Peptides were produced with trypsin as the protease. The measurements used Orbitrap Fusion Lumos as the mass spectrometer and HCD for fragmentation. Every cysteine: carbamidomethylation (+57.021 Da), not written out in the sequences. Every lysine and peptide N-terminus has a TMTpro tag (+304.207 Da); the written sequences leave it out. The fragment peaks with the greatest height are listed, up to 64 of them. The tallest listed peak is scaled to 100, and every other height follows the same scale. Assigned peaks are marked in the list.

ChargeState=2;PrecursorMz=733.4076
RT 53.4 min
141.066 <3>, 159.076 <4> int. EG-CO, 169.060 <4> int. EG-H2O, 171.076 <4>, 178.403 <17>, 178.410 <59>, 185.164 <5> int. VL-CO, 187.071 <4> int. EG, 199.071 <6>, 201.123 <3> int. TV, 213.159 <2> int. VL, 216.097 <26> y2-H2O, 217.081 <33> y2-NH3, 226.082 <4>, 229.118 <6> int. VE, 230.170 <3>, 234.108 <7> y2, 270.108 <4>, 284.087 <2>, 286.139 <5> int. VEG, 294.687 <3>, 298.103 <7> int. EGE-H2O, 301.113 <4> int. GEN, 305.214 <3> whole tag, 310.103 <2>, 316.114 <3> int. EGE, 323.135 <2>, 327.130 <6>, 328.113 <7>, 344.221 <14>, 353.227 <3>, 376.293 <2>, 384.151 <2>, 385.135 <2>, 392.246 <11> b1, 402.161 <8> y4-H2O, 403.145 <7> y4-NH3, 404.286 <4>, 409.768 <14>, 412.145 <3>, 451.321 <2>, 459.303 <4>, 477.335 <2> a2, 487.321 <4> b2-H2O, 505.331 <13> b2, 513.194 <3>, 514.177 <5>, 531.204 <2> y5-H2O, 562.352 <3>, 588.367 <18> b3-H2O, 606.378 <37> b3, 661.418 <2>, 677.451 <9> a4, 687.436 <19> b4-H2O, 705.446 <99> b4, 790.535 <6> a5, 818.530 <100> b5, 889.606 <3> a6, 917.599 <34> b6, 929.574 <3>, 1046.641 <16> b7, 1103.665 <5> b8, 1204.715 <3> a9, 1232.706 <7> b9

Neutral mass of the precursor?
In daltons, 1464.801, from (m/z − 1.00728) × 2.

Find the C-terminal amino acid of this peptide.
Threonine, written T.

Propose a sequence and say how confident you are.
SITVLVEGENT, probability 99%

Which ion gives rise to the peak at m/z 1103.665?
mz=1103.665; ion=b8; description=the first 8 residues (SITVLVEG), charge 1+

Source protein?
DNA replication licensing factor MCM7 (MCM7, P33993), residues 252 to 262.

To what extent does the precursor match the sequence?
The error is +0.7 ppm, given a calculated m/z of 733.4071.